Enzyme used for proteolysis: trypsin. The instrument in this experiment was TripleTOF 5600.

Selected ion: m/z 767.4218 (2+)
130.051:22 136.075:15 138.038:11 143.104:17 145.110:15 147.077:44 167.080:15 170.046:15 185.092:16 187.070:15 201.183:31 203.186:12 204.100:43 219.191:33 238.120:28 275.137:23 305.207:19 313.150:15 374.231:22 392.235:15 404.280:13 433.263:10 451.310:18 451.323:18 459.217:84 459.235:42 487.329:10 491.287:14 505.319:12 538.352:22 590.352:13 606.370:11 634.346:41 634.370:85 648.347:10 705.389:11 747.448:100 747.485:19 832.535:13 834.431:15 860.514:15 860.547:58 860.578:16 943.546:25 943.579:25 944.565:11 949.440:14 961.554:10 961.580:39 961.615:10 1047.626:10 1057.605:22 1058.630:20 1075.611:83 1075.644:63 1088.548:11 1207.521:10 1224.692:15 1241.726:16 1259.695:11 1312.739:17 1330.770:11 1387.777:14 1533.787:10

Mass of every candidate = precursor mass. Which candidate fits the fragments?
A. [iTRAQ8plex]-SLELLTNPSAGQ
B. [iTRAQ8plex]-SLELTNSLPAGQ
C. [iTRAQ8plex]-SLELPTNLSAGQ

Answer A: [iTRAQ8plex]-SLELLTNPSAGQ.

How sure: secure
Fragment annotation:
- 130.051: y1-NH3
- 147.077: y1
- 167.080: int(PS-H2O)
- 185.092: int(PS)
- 187.070: y2-NH3
- 204.100: y2
- 275.137: y3
- 313.150: int(TNP)
- 459.217: y5
- 505.319: b2
- 606.370: a3
- 634.370: b3
- 747.448: b4
- 860.547: b5
- 943.579: b6-H2O
- 961.580: b6
- 1057.605: b7-H2O
- 1075.644: b7
- 1241.726: b9-H2O
- 1259.695: b9
- 1312.739: b10-H2O
- 1330.770: b10
- 1387.777: b11